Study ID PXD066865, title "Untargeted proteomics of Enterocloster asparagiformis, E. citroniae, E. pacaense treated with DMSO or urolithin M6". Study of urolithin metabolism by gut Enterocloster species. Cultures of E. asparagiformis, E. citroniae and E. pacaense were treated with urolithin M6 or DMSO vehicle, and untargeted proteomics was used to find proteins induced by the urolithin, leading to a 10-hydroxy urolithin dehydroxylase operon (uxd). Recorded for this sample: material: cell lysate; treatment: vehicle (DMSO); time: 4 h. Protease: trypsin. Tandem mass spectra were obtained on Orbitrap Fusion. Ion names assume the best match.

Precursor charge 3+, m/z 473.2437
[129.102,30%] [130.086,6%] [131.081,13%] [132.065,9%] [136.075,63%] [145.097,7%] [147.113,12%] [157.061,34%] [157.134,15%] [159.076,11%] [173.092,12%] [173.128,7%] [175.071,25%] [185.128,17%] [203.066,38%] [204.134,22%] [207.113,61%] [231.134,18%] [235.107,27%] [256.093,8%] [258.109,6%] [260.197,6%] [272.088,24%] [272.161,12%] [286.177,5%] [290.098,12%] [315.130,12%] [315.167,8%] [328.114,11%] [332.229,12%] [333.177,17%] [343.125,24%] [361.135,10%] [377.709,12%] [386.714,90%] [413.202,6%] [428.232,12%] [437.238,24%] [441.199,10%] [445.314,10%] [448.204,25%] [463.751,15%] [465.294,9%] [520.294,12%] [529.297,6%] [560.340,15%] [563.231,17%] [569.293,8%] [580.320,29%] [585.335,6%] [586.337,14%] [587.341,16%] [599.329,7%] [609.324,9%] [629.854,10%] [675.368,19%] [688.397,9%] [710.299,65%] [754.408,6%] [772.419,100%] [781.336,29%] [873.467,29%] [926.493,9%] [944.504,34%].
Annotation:
y7	772.419
y7²⁺	386.714
b2	203.066
y9	944.504
y1-H2O	129.102
y8	873.467
a2	175.071
y8²⁺	437.238
b3-H2O	272.088
b4-H2O	343.125
y2	204.134
y6	675.368
int AI	185.128
int AI-CO	157.134
y5	560.340
y9-H2O²⁺	463.751
int SA-CO	131.081
y8-H2O²⁺	428.232
y10-H2O²⁺	520.294
y7-H2O²⁺	377.709
y5-NH3²⁺	272.161
int AT	173.092
y3	332.229
y1	147.113
b3	290.098
int PDD	328.114
int SA	159.076
b4	361.135
y4	445.314
int PDDL	441.199
y9-H2O	926.493
int PDDLK	569.293
y12-H2O²⁺	599.329
int AT-CO	145.097
y1-NH3	130.086
y7-H2O	754.408
y10²⁺	529.297
int IAT	286.177
Putative peptide: SDSAIATPDDLKGK
Chance of being right: 99%
Mods: none
Theoretical neutral mass: 1416.7096 Da
Mass error: -0.3 ppm
From protein: ABC transporter, substrate-binding protein, family 3 (CLOSTASPAR_04848, C0D6F1)
Location: 161-174
Taxon: [Clostridium] asparagiforme